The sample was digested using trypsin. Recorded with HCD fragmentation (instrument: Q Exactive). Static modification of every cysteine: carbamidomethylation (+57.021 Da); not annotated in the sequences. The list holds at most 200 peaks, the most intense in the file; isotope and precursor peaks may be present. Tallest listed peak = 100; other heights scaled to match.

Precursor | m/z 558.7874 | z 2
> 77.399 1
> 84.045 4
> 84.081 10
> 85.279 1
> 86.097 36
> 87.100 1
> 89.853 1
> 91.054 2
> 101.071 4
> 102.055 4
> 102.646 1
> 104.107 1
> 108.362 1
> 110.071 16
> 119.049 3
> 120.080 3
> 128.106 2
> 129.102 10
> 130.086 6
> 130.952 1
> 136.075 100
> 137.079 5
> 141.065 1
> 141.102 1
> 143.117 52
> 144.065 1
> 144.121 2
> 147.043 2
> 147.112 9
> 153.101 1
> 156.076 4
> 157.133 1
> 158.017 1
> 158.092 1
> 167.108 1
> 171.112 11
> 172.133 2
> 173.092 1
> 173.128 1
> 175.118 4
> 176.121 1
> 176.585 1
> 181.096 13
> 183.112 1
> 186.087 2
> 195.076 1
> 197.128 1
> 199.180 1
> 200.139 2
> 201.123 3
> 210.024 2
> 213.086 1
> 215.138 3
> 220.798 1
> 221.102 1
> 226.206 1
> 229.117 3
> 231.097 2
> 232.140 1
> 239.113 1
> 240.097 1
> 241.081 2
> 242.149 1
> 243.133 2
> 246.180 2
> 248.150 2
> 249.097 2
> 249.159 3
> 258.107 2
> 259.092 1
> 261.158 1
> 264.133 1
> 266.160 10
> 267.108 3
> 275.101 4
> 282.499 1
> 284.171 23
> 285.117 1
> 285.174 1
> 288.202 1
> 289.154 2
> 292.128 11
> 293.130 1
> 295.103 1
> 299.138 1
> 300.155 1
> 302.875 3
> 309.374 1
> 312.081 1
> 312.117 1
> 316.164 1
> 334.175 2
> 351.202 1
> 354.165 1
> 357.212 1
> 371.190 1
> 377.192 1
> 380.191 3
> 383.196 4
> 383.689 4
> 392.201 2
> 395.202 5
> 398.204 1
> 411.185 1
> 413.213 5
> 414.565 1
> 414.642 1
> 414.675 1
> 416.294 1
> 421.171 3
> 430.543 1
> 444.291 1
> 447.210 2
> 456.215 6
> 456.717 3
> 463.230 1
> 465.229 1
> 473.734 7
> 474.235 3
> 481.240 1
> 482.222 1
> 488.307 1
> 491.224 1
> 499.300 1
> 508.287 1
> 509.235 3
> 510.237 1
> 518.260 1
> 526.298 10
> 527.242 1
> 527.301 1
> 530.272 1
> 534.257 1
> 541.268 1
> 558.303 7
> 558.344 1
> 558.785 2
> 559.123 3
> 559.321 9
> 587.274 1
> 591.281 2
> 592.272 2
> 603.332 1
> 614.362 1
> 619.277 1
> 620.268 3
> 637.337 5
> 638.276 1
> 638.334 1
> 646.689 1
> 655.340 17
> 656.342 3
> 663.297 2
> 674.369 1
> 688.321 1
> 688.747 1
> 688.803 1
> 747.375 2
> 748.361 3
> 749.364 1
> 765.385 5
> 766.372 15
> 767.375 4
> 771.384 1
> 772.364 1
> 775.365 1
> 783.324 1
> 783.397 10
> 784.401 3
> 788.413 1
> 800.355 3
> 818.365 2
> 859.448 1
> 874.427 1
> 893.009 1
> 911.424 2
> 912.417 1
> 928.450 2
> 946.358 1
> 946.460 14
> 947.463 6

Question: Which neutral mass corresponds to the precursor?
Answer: First m/z − 1.00728, then × 2: 1115.560 Da.

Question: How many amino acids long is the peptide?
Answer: 9 residues.

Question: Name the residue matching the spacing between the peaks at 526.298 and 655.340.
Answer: The gap comes to 129.042. The residue that fits is glutamate (E), residue mass 129.043.

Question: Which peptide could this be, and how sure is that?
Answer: GLYQELEHK 99%

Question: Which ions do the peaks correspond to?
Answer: {"136.075": "immonium Y", "143.117": "a2", "86.097": "immonium L/I", "284.171": "y2", "655.340": "y5", "110.071": "immonium H", "766.372": "y6-NH3", "946.460": "y7", "171.112": "b2", "292.128": "internal-YQ", "84.081": "immonium K-NH3", "266.160": "y2-H2O", "526.298": "y4", "129.102": "y1-H2O", "783.397": "y6", "147.112": "y1", "473.734": "y7 2+", "947.463": "y7 M+1", "130.086": "y1-NH3", "137.079": "immonium Y M+1", "413.213": "y3", "765.385": "y6-H2O", "395.202": "y3-H2O", "84.045": "immonium E-H2O", "383.689": "y6-NH3 2+", "102.055": "immonium E", "101.071": "immonium Q", "383.196": "y6-H2O 2+", "767.375": "y6-NH3 M+1", "474.235": "y7 2+ M+1", "656.342": "y5 M+1", "215.138": "internal-EL-CO", "784.401": "y6 M+1", "267.108": "internal-EH", "380.191": "internal-LEH", "509.235": "internal-ELEH", "421.171": "internal-YQE", "334.175": "b3", "249.097": "internal-EH-H2O", "144.121": "a2 M+1", "258.107": "internal-QE", "558.785": "precursor 2+", "243.133": "internal-EL", "928.450": "y7-H2O", "392.201": "y6 2+", "285.174": "y2 M+1", "527.301": "y4 M+1", "240.097": "internal-QE-H2O", "87.100": "immonium L/I M+1", "530.272": "y8 2+", "371.190": "internal-QEL", "534.257": "internal-LYQE", "510.237": "internal-ELEH M+1", "508.287": "y4-H2O", "293.130": "internal-YQ M+1", "264.133": "internal-YQ-CO", "316.164": "b3-H2O", "153.101": "b2-H2O", "239.113": "internal-EH-CO"}

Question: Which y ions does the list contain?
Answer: y1, y2, y3, y4, y5, y6, y7 and y8.

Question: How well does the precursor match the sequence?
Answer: By calculation the m/z is 558.7878, which means an error of -0.8 ppm.